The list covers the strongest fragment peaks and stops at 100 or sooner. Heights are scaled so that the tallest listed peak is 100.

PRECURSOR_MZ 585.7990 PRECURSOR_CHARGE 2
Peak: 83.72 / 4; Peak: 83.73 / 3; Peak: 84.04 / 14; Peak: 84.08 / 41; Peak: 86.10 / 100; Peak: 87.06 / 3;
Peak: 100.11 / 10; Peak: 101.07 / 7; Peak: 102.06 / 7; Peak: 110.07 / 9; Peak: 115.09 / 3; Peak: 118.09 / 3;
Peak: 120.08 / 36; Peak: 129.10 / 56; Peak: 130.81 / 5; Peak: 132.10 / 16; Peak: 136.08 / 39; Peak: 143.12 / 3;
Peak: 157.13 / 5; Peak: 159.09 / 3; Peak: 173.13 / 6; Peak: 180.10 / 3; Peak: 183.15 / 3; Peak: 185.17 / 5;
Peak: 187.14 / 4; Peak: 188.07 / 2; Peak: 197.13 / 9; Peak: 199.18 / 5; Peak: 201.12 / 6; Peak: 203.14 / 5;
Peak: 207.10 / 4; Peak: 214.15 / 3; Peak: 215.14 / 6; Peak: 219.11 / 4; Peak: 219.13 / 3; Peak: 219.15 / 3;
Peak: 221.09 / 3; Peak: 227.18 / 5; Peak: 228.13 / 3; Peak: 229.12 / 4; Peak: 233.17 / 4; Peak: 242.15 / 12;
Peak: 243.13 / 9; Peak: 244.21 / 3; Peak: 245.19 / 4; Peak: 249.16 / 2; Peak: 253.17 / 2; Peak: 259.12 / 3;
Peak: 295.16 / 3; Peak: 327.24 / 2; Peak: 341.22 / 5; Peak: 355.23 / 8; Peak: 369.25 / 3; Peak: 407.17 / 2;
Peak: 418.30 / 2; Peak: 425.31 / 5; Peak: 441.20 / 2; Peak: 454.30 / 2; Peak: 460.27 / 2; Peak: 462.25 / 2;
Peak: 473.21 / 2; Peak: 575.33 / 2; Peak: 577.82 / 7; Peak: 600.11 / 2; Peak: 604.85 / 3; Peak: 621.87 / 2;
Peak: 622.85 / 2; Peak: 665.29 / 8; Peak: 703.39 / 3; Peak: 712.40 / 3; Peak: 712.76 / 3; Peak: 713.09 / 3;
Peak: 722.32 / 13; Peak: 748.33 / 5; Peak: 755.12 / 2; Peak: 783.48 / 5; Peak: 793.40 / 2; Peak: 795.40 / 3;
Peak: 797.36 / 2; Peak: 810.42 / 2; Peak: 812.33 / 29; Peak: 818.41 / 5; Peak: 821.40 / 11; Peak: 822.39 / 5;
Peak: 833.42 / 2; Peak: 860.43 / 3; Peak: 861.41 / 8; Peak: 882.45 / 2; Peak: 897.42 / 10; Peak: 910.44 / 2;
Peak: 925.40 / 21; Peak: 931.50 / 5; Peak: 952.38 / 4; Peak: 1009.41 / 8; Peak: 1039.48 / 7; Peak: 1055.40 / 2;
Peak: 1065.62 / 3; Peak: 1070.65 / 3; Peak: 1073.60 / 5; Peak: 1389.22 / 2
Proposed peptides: {"NHQDVAGVFAL": 0.90}
Elemental formula: C52H79N15O16
Theoretical neutral mass: 1169.5829 Da
Error: +0.4 ppm
Explained intensity: 31%
Bond coverage: 5 of 10
Protein match: Lysophospholipase-like protein 1 (LYPLAL1, Q5VWZ2)
Taxon: Homo sapiens
Precursor neutral mass: 1169.583 Da
Order taken from the database: N1-A6
Assigned peaks:
84.04	immonium Q-NH3
86.10	immonium L/I
87.06	a1
101.07	immonium Q
110.07	immonium H
120.08	immonium F
132.10	y1
203.14	y2
228.13	internal-VAG
665.29	b6
722.32	b7
793.40	a8
821.40	b8
1039.48	b10

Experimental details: The analysed material came from Homo sapiens. Conditions of this sample: material: lung tumor tissue; clinical group: non-small cell lung carcinoma; extract: MHC class I immunoprecipitation (W6/32), eluted peptides. No protease digestion was performed before the peptides were measured. Instrument for these spectra: orbitrap.